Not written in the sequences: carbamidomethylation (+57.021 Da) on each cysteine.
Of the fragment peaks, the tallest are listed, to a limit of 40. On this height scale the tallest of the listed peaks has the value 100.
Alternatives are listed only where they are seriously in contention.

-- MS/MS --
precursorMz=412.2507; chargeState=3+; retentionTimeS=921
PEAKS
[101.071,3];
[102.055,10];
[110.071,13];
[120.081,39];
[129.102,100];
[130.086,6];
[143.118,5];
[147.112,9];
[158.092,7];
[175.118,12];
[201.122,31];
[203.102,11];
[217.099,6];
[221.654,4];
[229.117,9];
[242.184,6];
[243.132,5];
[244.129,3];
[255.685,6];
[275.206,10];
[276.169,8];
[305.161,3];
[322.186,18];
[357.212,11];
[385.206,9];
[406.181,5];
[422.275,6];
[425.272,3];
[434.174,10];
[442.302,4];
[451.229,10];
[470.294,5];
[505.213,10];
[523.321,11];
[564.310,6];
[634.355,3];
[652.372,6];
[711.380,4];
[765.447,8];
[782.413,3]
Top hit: LKDILETFKK
How sure: 99%
Modified residues: none; Chemical formula: C58H99N13O16; Calculated monoisotopic mass: 1233.7333 Da; Error: -2.4 ppm; Explained intensity: 52%; Cleavages seen: 7 of 9; Observed mass: 1233.730 Da; Residues whose order the peaks leave open: L1-K2, L5-E6
Marked peaks: 102.055 -> immonium E | 120.081 -> immonium F | 129.102 -> y1-H2O | 130.086 -> y1-NH3 | 147.112 -> y1 | 242.184 -> b2 | 275.206 -> y2 | 357.212 -> b3 | 422.275 -> y3 | 442.302 -> a4 | 470.294 -> b4 | 523.321 -> y4 | 634.355 -> y5-H2O | 765.447 -> y6
Further peaks fit a co-eluting peptide: QGQHAFIEFR, charge 3, m/z 411.54; its peaks: 175.118 -> y1 | 322.186 -> y2 | 451.229 -> y3 | 564.310 -> y4 | 711.380 -> y5 | 782.413 -> y6

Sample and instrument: Digestion: trypsin. Instrument: Q Exactive HF; fragmentation: HCD.